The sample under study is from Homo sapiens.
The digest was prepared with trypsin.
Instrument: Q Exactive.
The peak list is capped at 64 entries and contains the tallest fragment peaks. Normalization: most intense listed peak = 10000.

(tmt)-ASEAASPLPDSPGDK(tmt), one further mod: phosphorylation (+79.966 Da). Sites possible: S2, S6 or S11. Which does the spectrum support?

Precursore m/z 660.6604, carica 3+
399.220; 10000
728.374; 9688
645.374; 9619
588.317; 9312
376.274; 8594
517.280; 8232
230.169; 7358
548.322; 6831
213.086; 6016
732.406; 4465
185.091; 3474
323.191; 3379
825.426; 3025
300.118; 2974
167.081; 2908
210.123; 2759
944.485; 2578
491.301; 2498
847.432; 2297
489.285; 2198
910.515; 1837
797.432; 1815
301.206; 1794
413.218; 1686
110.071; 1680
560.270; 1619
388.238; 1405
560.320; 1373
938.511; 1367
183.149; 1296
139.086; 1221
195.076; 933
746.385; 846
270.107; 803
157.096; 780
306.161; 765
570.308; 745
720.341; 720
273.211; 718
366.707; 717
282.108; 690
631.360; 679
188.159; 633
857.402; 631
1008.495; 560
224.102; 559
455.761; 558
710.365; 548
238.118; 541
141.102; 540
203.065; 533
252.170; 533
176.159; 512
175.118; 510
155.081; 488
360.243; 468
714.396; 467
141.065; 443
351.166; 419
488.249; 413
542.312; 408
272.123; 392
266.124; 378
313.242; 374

The ion evidence from b(2)+ at 388.238, b(3)+ at 517.280 and b(4)+ at 588.317 matches a modified S6 and not a modification on S2. With the modification on S6 there is a fit to y(5)+ at 732.406, y(6)+ at 847.432 and y(7)+ at 944.485; with it on S11 there is not. Answer: S6 ((tmt)-ASEAAS(ph)PLPDSPGDK(tmt)).

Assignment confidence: 0.99
Fragment ions: 376.274: y(1)+ +K(tmt) | 491.301: y(2)+ +D | 548.322: y(3)+ +G | 645.374: y(4)+ +P | 323.191: y(4)++ | 732.406: y(5)+ +S | 366.707: y(5)++ | 847.432: y(6)+ +D | 944.485: y(7)+ +P | 301.206: b(1)+ +(tmt)-A | 388.238: b(2)+ +S | 517.280: b(3)+ +E | 588.317: b(4)+ +A | 714.396: y(5)-H2O+ | 570.308: b(4)-H2O+ | 728.374: b(6)-H3PO4+ | 825.426: b(7)-H3PO4+ | 938.511: b(8)-H3PO4+ | 273.211: a(1)+ | 360.243: a(2)+ | 489.285: a(3)+ | 560.320: a(4)+ | 155.081: PG internal | 157.096: SP-CO internal | 167.081: SP-H2O internal | 185.091: SP internal | 203.065: DS internal | 213.086: PD internal | 270.107: PGD internal | 272.123: EAA internal | 282.108: PDS-H2O internal | 300.118: PDS internal | 230.169: intact tag